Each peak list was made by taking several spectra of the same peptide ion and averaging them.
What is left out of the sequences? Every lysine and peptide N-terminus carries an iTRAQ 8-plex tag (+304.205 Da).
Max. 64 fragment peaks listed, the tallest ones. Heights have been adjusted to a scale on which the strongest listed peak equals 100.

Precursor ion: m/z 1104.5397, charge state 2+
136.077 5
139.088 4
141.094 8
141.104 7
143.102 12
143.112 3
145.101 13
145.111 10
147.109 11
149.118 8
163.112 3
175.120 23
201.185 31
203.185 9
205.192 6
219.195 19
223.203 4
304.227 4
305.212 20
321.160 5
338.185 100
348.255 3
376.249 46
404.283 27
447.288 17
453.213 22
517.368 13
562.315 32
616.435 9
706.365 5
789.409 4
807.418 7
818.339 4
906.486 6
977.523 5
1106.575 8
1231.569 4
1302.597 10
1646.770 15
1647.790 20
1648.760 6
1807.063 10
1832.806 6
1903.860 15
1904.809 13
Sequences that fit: {"AADGSTVAQTALSYDDYR": 0.99}
Modified residues: only the fixed ones
Elemental formula: C87[13C]7H146N25[15N]O35
Share of listed intensity explained: 59%
Bond coverage: 11 of 17
Source protein: Sugar phosphatase YidA (yidA, P0A8Y5)
Position in protein: 77-94
Species: Escherichia coli
Order taken from the database: G4-S5, Q9-L12, S13-D15
Fragment ions: imm Y (136.077), y1 (175.120), tag ion (305.212), y2-NH3 (321.160), y2 (338.185), a1 (348.255), b1 (376.249), b2 (447.288), y3 (453.213), b3 (562.315), b5 (706.365), b6-H2O (789.409), b6 (807.418), y6 (818.339), b7 (906.486), b8 (977.523), y10 (1231.569), y11 (1302.597), y15 (1646.770), y15 iso1 (1647.790), y17 (1832.806)

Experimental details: Sample from Escherichia coli. The experiment used HCD for fragmentation.